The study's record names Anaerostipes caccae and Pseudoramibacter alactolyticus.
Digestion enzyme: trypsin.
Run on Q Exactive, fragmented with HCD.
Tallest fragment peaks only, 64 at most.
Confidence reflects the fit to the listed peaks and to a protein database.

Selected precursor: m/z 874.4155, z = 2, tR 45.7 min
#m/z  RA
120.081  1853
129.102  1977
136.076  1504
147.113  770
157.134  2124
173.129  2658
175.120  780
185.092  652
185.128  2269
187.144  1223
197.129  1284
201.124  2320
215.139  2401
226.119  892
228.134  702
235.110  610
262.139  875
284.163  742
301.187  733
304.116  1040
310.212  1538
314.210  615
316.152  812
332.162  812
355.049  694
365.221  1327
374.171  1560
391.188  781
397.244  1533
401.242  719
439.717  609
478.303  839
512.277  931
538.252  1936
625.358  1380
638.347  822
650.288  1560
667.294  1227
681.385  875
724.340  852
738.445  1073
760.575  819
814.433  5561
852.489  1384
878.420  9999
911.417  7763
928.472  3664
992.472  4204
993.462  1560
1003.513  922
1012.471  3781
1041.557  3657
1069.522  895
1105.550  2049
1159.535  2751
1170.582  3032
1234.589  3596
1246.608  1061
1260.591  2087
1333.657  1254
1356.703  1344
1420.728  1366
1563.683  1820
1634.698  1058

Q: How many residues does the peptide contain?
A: Peptide length = 15 residues.

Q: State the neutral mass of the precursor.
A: Subtract 1.00728 from the m/z and multiply the result by 2: 1746.816 Da.

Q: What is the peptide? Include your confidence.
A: IASDTTFTPFEFEDK
Estimated confidence: strong

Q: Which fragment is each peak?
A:
120.081	immonium F
129.102	y1-18
147.113	y1
157.134	a2
185.128	b2
262.139	y2
304.116	int. SDT
374.171	int. PFE
391.188	y3
538.252	y4
667.294	y5
911.417	y7
1012.471	y8
1159.535	y9
1260.591	y10
1563.683	y13
1634.698	y14
Likely also present: LTLSVELNPGM(ox)TAMVR, charge 2, m/z 874.46; its peaks: y1 175.120, b2 215.139, y8 878.420, y9 992.472, y10 1105.550, y11 1234.589, y12 1333.657